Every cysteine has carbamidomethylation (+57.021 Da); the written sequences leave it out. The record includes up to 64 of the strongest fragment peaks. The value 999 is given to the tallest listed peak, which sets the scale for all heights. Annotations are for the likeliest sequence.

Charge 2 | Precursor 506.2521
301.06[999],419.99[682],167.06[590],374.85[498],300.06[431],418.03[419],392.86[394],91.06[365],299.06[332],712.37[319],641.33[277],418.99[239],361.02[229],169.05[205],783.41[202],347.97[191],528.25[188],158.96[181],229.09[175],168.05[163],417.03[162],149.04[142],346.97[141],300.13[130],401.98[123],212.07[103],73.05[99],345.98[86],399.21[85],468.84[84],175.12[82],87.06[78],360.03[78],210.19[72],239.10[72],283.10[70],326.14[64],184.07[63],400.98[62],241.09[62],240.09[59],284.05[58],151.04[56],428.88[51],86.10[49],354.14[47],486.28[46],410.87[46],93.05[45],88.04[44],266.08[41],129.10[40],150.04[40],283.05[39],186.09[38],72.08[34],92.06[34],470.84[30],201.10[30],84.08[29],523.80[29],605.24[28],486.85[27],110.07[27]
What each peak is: 175.12 y1 +R; 399.21 y3 +SH; 528.25 y4 +E; 641.33 y5 +I; 712.37 y6 +A; 783.41 y7 +A; 229.09 b2 +NN; 300.13 b3 +A; 212.07 b2-NH3; 283.10 b3-NH3; 354.14 b4-NH3; 87.06 a1; 201.10 a2; 86.10 immonium L/I; 110.07 immonium H
Leading candidate: NNAAIESHR, 99%
Modified residues: none
Elemental formula: C40H66N16O15
Calculated monoisotopic mass: 1010.4894 Da
Mass error: +0.3 ppm
Matched intensity: 19%
Cleavages seen: 6 of 8
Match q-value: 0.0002
Source protein: Uncharacterized protein (NVIE_005870, A0A060HDJ7)
Organism: Nitrososphaera viennensis
Stretches of unproven order: S7-H8

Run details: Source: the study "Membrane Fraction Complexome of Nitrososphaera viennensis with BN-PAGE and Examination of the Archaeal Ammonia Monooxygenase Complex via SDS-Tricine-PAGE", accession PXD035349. The sample material stems from Nitrososphaera viennensis EN76. Experimental condition: strain: EN76; material: membrane fraction; medium: freshwater medium with ammonium chloride and pyruvate; setting: continuous bioreactor culture; extract: n-dodecyl-beta-D-maltoside solubilised membrane proteins, gel bands. Protein cleavage by trypsin. These spectra were measured on Q Exactive HF. Fragment m/z values are singly charged equivalents where a charge could be assigned, and as recorded otherwise.